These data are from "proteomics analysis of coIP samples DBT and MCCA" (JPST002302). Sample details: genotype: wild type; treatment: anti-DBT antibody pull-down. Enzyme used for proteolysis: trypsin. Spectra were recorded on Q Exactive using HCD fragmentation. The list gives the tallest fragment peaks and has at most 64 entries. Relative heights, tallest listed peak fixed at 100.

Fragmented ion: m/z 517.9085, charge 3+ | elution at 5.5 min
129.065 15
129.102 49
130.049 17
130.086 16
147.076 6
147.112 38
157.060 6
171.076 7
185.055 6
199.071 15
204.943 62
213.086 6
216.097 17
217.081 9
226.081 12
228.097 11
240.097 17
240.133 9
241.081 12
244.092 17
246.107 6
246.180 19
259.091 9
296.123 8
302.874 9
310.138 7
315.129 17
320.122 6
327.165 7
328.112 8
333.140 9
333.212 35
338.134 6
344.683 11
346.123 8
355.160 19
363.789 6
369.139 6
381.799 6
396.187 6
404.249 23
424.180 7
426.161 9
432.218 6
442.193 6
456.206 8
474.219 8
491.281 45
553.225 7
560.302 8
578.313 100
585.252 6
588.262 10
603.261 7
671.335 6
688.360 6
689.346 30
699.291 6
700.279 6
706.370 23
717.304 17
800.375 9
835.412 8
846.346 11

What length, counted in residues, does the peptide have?
A total of 14 residues.

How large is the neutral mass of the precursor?
The expression (m/z − 1.00728) × 3 evaluates to 1550.704 Da.

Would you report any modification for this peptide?
Modifications to report: none.

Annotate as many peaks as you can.
147.112 y1, 246.180 y2, 333.212 y3, 404.249 y4, 491.281 y5, 578.313 y6, 706.370 y7, 835.412 y8, 244.092 b2, 588.262 b5, 717.304 b6, 846.346 b7, 129.102 y1-H2O, 130.086 y1-NH3, 560.302 y6-H2O, 688.360 y7-H2O, 689.346 y7-NH3, 344.683 y7-H2O++, 474.219 y9-NH3++, 226.081 b2-H2O, 355.160 b3-NH3, 442.193 b4-NH3, 699.291 b6-H2O, 700.279 b6-NH3, 216.097 a2, 199.071 internal-SE-H2O, 217.081 internal-SE, 228.097 internal-SSA-H2O, 241.081 internal-EE-H2O, 246.107 internal-SSA, 259.091 internal-EE, 328.112 internal-SEE-H2O, 333.140 internal-SSAS, 346.123 internal-SEE

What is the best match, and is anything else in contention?
NEKSEEEQSSASVK [confident, 99%]